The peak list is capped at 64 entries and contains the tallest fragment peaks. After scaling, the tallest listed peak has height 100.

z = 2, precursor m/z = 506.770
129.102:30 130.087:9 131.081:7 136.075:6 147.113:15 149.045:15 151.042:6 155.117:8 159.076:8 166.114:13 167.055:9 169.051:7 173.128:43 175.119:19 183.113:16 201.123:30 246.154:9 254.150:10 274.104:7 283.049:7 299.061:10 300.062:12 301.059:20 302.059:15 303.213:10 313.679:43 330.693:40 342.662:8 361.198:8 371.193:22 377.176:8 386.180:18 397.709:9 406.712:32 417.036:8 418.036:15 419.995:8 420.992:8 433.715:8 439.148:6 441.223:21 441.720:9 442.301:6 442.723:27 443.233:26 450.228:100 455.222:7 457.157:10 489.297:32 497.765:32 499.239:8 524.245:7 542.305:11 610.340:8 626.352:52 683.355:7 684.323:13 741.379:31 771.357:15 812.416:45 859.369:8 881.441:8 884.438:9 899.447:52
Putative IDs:
1) LSADHWRK (99%)
Mods: none
Elemental formula: C45H69N15O12
Calculated monoisotopic mass: 1011.5250 Da
Bonds covered: 7 of 7
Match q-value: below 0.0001
Measured neutral mass: 1011.525 Da
Residues the ladder does not order: none
Matched peaks: y(1) 147.113; y(2) 303.213; y(3) 489.297; y(4) 626.352; y(4)++ 313.679; y(5) 741.379; y(5)++ 371.193; y(6) 812.416; y(6)++ 406.712; y(7) 899.447; y(7)++ 450.228; b(2) 201.123; b(5) 524.245; b(7)++ 433.715; y(1)-H2O 129.102; y(1)-NH3 130.087; y(6)-H2O++ 397.709; y(7)-H2O 881.441; y(7)-H2O++ 441.223; b(2)-H2O 183.113; b(3)-H2O 254.150; a(2) 173.128; p-H2O++ 497.765; int. SA-CO 131.081; int. SA 159.076; int. SAD 274.104

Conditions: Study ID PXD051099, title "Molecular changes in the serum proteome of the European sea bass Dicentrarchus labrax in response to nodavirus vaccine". The sample analysed here came from Dicentrarchus labrax. Sample conditions: material: blood serum. Peptides were produced with trypsin as the protease. The mass spectrometer used for acquisition was Orbitrap Exploris 480.